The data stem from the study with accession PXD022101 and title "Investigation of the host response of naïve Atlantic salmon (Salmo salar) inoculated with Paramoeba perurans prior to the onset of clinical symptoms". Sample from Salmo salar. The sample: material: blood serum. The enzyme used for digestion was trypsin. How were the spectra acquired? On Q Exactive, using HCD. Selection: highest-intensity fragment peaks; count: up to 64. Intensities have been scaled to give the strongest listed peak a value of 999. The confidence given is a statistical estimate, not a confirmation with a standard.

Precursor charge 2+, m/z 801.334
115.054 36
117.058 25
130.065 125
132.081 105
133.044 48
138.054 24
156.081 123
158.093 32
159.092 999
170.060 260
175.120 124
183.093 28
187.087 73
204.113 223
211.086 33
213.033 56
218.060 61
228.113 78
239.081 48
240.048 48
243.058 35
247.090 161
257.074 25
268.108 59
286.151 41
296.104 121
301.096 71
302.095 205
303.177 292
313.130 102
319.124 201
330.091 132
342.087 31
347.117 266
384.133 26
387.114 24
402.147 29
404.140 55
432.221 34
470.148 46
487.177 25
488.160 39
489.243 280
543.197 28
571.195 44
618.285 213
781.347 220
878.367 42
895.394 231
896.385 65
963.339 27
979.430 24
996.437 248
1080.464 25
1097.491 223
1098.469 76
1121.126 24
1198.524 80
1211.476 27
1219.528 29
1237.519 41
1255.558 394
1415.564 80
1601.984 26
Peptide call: WC[+57.0215]GTTTNYEGEQR, probability 99%
PTMs: carbamidomethylation on C2; Elemental formula: C66H96N20O25S; Share of listed intensity explained: 59%; Bonds covered: 11 of 12
Assigned peaks:
175.120,y1+ +R
303.177,y2+ +Q
432.221,y3+ +E
489.243,y4+ +G
618.285,y5+ +E
781.347,y6+ +Y
895.394,y7+ +N
996.437,y8+ +T
1097.491,y9+ +T
1198.524,y10+ +T
1255.558,y11+ +G
347.117,b2+ +WC[+57.0215]
404.140,b3+ +G
158.093,y1-NH3+
286.151,y2-NH3+
878.367,y7-NH3+
1080.464,y9-NH3+
487.177,b4-H2O+
319.124,a2+
218.060,C[+57.0215]G internal
133.044,imm. C(cam)
159.092,imm. W